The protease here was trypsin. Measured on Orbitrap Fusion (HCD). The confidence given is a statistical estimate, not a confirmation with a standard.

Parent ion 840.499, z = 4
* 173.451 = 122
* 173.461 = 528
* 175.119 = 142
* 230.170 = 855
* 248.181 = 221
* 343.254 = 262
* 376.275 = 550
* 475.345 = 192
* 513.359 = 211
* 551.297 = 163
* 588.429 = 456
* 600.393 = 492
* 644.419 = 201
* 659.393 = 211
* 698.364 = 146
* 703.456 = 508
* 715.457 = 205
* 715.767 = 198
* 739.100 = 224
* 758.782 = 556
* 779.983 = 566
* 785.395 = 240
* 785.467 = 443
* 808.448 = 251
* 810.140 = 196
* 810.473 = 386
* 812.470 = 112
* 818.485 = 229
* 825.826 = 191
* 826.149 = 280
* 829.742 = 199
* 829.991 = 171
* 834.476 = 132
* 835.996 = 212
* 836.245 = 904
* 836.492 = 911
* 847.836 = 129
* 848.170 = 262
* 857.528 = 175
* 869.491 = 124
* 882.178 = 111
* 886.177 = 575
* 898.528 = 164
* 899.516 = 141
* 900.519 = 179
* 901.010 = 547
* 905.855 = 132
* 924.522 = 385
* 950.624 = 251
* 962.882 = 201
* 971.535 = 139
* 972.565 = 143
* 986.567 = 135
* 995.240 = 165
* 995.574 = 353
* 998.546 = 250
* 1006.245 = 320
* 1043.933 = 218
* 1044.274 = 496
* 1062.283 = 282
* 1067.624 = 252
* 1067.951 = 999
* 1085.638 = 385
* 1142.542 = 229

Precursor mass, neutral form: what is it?
Subtract 1.00728 from the m/z and multiply the result by 4: 3357.967 Da.

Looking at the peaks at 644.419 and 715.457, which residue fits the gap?
The two peaks differ by 71.038; this matches alanine (A), residue mass 71.037.

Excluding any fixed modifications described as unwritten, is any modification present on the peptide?
Yes, report a TMT 6/10/11-plex tag on the N-terminus, a TMT 6/10/11-plex tag on K12, a TMT 6/10/11-plex tag on K15 and a TMT 6/10/11-plex tag on K23.

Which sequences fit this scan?
(+229.16)-LTSLAAALDENK(+229.16)DGK(+229.16)VNIDDLVK(+229.16)
Conf.: 0.99

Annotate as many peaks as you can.
230.17 [whole tag]; 343.25 [b_1]; 376.28 [y_1]; 475.35 [y_2]; 588.43 [y_3]; 644.42 [b_4]; 703.46 [y_4]; 715.46 [b_5]; 715.77 [y_13^3]; 739.10 [b_15^3]; 758.78 [y_14^3]; 779.98 [y_10^2]; 810.14 [b_17^3]; 810.47 [b_17^3 iso1]; 818.49 [y_5]; 836.00 [precursor-H2O^4]; 836.25 [precursor-NH3^4]; 836.49 [precursor-NH3^4 iso1]; 847.84 [b_18^3]; 848.17 [b_18^3 iso1]; 857.53 [b_7]; 882.18 [y_18^3]; 886.18 [b_19^3]; 901.01 [b_13^2]; 905.86 [y_19^3]; 924.52 [b_20^3]; 972.57 [y_21^3]; 995.24 [b_22^3]; 995.57 [b_22^3 iso1]; 1006.25 [y_22^3]; 1067.62 [b_9-H2O]; 1085.64 [b_9]

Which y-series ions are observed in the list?
y1, y2, y3, y4, y5, y10, y13, y14, y18, y19, y21 and y22.